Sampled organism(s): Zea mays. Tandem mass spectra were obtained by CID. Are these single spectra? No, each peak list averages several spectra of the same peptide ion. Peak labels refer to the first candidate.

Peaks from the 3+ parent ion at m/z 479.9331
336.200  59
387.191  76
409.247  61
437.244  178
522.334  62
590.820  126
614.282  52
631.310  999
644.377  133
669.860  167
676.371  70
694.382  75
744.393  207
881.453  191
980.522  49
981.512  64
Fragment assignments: 387.191 = y3; 631.310 = y5; 744.393 = y6; 881.453 = y7; 980.522 = y8; 590.820 = y10^2; 694.382 = b7; 614.282 = y5-NH3; 676.371 = b7-H2O; 336.200 = int(VVH); 437.244 = int(TVVH)
Peptide: SGLTVVHIPFPDR (0.99)
Order not fixed by the main ion series: S1-L3, T4-V5, P9-F10, P11-R13